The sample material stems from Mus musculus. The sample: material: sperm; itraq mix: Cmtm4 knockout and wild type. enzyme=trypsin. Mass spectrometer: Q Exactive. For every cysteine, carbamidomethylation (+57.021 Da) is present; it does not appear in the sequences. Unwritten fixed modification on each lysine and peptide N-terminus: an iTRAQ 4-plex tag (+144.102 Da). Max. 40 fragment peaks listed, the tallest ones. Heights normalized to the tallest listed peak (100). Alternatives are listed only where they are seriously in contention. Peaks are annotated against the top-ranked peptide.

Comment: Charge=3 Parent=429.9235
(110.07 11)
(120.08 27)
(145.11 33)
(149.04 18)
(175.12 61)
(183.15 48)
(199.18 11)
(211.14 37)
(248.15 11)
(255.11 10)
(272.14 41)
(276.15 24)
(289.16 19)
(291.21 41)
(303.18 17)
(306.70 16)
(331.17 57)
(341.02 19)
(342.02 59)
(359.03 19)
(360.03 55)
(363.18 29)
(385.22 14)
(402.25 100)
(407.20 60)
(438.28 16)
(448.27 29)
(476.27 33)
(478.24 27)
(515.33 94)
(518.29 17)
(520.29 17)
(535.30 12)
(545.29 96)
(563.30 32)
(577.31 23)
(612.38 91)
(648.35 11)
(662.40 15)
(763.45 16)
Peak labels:
m/z 145.11: whole tag
m/z 175.12: y1
m/z 183.15: internal LP-CO
m/z 211.14: internal LP
m/z 248.15: a1
m/z 272.14: y2-NH3
m/z 276.15: b1
m/z 289.16: y2
m/z 306.70: y5++
m/z 363.18: b2
m/z 385.22: y3-NH3
m/z 402.25: y3
m/z 448.27: a3
m/z 476.27: b3
m/z 515.33: y4
m/z 535.30: a4
m/z 545.29: b4-H2O
m/z 563.30: b4
m/z 612.38: y5
Peptide matches:
  MSLSLPLINR | confident
Modifications: only the fixed ones
Formula: C54[13C]3H102N15[15N]O15S
Calculated mass: 1286.7502 Da
Matched intensity: 60%
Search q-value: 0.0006
Protein match: GDH/6PGL endoplasmic bifunctional protein (H6pd, Q8CFX1)
Observed mass: 1286.749 Da